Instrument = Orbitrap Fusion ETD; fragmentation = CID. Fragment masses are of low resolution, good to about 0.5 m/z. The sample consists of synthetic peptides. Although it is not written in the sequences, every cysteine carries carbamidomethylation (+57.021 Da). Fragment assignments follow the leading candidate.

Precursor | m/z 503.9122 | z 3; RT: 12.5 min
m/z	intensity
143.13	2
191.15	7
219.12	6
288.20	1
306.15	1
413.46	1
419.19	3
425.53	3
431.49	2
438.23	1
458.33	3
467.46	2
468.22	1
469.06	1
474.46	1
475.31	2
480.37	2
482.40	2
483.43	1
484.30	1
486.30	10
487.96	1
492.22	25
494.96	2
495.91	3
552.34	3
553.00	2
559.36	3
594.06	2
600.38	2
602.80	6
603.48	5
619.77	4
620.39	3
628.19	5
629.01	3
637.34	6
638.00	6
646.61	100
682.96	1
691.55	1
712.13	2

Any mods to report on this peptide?
No modifications to list.

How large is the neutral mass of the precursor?
Neutral mass: 1508.715 Da; formula: (m/z − 1.00728) × 3.

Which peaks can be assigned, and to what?
y4 (458.33), y5 (559.36), y9²⁺ (495.91), y10²⁺ (552.34), y11²⁺ (602.80), y13²⁺ (712.13), b2 (219.12), a2 (191.15), a5 (492.22), y12²⁺ or y6 (646.61)

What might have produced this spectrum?
1) SMSTLDKTSTSSHK [99%]

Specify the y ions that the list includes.
y4, y5, y9, y10, y11 and y13.